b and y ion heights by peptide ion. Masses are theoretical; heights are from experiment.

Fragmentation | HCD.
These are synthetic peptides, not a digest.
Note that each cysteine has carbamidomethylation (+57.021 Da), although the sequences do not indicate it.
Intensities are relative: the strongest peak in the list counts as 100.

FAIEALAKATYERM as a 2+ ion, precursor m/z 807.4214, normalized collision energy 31
219.113   44 b2,
306.159   15 y2,
332.197   29 b3,
435.202   7 y3,
449.726   5 y7^2,
461.239   23 b4,
485.245   3 y8^2,
532.277   49 b5,
541.787   6 y9^2,
577.305   28 y10^2,
598.265   12 y4,
641.827   33 y11^2,
645.361   20 b6,
698.369   63 y12^2,
699.313   35 y5,
716.398   13 b7,
732.896   9 b13^2,
733.887   24 y13^2,
770.350   88 y6,
898.445   75 y7,
915.530   11 b9,
969.482   100 y8,
1016.578   4 b10,
1082.566   57 y9,
1153.603   44 y10,
1282.646   45 y11,
1395.730   12 y12

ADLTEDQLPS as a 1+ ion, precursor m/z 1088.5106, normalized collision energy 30
187.071   8 b2,
203.103   82 y2,
300.155   61 b3,
316.187   10 y3,
401.203   73 b4,
530.246   44 b5,
559.272   15 y5,
645.273   75 b6,
773.331   100 b7,
886.415   63 b8

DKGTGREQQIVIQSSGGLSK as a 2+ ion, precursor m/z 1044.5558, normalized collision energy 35
147.113   32 y1,
234.145   100 y2,
244.129   6 b2,
347.229   19 y3,
402.198   13 b4,
404.250   24 y4,
461.272   39 y5,
548.304   40 y6,
557.286   34 b10^2,
606.820   30 b11^2,
615.321   10 b6,
635.336   46 y7,
663.362   8 b12^2,
727.392   6 b13^2,
744.363   7 b7,
763.394   12 y8,
872.422   13 b8,
876.479   15 y9,
971.503   6 b19^2,
975.547   10 y10,
987.042   5 y19^2,
1000.481   20 b9